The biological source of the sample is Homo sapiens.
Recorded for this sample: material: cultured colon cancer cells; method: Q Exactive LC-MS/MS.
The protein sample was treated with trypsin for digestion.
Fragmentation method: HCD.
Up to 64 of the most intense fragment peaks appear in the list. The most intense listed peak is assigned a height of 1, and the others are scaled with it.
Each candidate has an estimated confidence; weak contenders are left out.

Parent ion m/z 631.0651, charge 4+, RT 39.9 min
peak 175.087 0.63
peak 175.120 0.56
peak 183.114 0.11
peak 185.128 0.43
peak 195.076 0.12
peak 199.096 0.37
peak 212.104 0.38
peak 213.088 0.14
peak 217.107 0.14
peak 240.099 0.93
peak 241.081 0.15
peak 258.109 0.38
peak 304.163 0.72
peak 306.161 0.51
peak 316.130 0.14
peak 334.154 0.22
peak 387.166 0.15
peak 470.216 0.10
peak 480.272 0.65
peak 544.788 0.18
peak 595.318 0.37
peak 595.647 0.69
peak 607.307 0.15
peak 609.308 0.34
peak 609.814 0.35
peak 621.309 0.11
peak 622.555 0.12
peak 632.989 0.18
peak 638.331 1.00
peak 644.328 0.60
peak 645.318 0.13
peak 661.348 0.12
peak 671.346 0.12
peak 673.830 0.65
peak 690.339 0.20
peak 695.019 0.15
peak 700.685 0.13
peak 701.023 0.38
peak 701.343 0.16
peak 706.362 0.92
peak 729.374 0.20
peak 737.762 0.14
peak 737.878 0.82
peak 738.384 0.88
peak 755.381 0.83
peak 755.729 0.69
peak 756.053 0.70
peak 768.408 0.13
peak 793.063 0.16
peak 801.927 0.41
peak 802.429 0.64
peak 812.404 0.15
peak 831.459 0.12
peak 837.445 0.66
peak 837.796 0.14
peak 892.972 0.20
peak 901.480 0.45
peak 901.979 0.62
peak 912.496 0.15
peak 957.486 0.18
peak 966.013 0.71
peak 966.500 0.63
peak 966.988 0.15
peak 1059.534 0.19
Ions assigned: 240.099 = b2-18, 706.362 = y16^3, 738.384 = y11^2 iso1, 755.381 = y17^3, 737.878 = y11^2, 304.163 = y2, 966.013 = y15^2, 837.445 = y13^2, 480.272 = y7^2, 673.830 = y10^2, 802.429 = y12^2 iso1, 901.979 = y14^2 iso1, 644.328 = y15^3, 175.120 = y1, 306.161 = internal FW-28, 901.480 = y14^2, 801.927 = y12^2, 258.109 = b2, 609.814 = y9^2 iso1, 609.308 = y9^2, 334.154 = internal FW, 690.339 = y5, 892.972 = y14-17^2, 729.374 = y11-17^2, 544.788 = y8^2, 957.486 = y15-17^2, 387.166 = b3-18, 241.081 = b2-17, 316.130 = internal WE, 217.107 = y3^2
Potential peptides:
- EQFWEQAKKEEELRKEEER: 99%
Calculated monoisotopic mass: 2520.2245 Da | Matched intensity: 60% | Species: Homo sapiens | Precursor neutral mass: 2520.231 Da | Order not shown by the fragments: E1-Q2, L13-R14, K15-E16